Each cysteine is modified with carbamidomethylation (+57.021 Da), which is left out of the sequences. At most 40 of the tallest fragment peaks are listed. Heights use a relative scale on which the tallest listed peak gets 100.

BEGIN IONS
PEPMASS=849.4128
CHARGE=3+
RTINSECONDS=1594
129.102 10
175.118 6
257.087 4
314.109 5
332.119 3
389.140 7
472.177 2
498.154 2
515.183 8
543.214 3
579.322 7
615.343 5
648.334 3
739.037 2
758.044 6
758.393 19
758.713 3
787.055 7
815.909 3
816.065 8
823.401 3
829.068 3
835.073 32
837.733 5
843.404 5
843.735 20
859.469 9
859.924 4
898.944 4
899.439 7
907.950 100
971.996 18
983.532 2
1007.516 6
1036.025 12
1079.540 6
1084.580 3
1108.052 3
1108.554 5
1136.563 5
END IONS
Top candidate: (carb)-GSSGGSGAKPSDAASEAARPATSTLNR, probability 90%
PTMs: carbamylation on the N-terminus
Elemental formula: C100H168N36O42
Monoisotopic mass: 2545.2117 Da
Intensity explained: 75%
Cleavages seen: 13 of 26
Protein: Eukaryotic translation initiation factor 4 gamma 1 (EIF4G1, Q04637)
Protein's organism: Homo sapiens
Observed mass: 2545.217 Da
Stretches of unproven order: P10-S11, A13-E16, A17-N26
Matched peaks:
175.118  y1+
579.322  y11++
758.393  y15++
815.909  y16++
907.950  y18++
971.996  y19++
1007.516  y20++
1036.025  y21++
1079.540  y22++
1108.052  y23++
1136.563  y24++
758.044  y24+++
787.055  y25+++
816.065  y26+++
332.119  b4+
389.140  b5+
898.944  y18-H2O++
899.439  y18-NH3++
257.087  b3-H2O+
314.109  b4-H2O+
515.183  b7-H2O+
843.404  precursor-H2O+++
843.735  precursor-NH3+++
1108.554  y23++ isotope

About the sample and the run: Organism of origin: Homo sapiens. Recorded for this sample: clinical group: histologically normal; time: fetal; material: testis; extract: basic reversed-phase peptide fractionation; method: basic reversed-phase fractionation, LTQ Orbitrap Elite; fraction: 28. The protease here was trypsin. Peptide fragmentation: HCD.